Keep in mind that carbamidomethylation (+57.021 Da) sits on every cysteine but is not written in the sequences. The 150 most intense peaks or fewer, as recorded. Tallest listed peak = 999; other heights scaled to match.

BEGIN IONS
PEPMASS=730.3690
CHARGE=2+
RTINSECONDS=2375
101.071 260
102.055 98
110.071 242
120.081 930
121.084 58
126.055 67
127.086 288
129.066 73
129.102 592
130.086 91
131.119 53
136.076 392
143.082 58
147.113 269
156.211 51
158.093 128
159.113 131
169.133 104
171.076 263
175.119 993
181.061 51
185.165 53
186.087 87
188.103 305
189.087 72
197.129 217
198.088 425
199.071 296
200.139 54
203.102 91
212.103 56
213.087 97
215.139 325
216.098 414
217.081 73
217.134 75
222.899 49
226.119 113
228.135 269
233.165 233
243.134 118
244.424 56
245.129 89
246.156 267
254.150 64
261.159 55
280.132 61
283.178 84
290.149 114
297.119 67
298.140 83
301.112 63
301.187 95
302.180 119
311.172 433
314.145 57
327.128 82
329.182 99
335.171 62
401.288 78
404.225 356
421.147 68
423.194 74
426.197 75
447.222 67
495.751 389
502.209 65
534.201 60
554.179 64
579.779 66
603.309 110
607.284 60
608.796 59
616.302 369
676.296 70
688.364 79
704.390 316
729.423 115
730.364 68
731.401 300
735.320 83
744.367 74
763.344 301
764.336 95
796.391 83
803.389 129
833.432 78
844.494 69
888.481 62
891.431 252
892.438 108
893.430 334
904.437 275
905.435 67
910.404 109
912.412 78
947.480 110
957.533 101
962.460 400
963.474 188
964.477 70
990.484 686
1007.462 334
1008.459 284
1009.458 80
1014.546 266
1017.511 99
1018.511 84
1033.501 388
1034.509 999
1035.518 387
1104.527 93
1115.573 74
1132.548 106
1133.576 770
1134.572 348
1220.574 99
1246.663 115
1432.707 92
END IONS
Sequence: GALNAAAFQPDQTR - 0.99
Modifications: none
Theoretical neutral mass: 1458.7215 Da
Intensity explained: 21%
Organism: Phaeodactylum tricornutum
Neutral mass: 1458.723 Da
Fragment assignments:
m/z 101.071: a2
m/z 120.081: imm(F)
m/z 121.084: imm(F) isotope
m/z 129.066: b2
m/z 158.093: y1-17
m/z 175.119: y1
m/z 290.149: int(AAF)
m/z 404.225: y3
m/z 616.302: y5
m/z 730.364: parent(2+)
m/z 744.367: y6
m/z 891.431: y7
m/z 892.438: y7 isotope
m/z 962.460: y8
m/z 1033.501: y9
m/z 1104.527: y10

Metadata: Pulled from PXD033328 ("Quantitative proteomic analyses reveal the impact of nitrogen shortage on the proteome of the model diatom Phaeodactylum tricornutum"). Taxon: Phaeodactylum tricornutum. Experimental condition: strain: Pt1 CCMP2561; material: cells; time: 7 days. Enzymatic digestion was performed using trypsin. Peptides were fragmented with HCD and the spectra were recorded on Q Exactive HF.